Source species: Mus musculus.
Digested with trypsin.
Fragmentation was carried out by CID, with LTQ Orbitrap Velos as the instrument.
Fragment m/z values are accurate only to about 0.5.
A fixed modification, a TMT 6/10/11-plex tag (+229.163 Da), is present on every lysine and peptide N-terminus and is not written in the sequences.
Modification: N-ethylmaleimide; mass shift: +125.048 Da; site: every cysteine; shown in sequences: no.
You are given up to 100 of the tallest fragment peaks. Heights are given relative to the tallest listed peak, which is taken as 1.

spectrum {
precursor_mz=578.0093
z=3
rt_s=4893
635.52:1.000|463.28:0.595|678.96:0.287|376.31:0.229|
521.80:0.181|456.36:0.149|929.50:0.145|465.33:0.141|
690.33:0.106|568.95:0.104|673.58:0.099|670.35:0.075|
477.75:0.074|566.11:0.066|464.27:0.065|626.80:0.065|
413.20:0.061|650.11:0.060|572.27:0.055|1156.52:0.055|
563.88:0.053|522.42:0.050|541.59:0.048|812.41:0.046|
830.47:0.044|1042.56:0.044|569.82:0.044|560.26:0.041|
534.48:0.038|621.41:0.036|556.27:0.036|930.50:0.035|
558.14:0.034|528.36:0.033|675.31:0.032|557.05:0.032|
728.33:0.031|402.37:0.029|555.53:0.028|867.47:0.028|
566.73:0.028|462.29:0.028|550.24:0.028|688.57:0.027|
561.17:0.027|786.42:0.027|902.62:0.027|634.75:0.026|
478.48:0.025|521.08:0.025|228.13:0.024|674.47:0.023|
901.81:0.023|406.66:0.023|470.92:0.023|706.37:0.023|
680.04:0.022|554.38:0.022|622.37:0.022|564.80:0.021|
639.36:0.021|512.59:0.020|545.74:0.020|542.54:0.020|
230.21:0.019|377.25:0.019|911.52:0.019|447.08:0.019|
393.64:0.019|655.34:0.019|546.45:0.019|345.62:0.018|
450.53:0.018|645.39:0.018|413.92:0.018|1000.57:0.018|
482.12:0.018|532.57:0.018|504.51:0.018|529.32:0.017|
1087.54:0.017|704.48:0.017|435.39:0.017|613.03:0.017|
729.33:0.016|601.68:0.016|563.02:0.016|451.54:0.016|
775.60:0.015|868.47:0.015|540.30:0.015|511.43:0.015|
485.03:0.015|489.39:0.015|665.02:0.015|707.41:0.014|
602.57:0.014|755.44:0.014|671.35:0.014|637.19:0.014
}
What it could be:
1. CITGTVLNISK, 99%
Mods: only the fixed ones
Explained intensity: 58%
Order taken from the database: C1-T5
Annotation: 376.31 -> y1, 377.25 -> y1 M+1, 402.37 -> y5(2+), 456.36 -> b6-H2O(2+), 463.28 -> y2, 464.27 -> y2 M+1, 465.33 -> b6(2+), 521.80 -> b7(2+) or y8-H2O(2+), 635.52 -> b9(2+), 678.96 -> b10(2+), 690.33 -> y4, 812.41 -> b5-H2O, 830.47 -> b5, 902.62 -> y6, 929.50 -> b6, 930.50 -> b6 M+1, 1042.56 -> b7, 1156.52 -> b8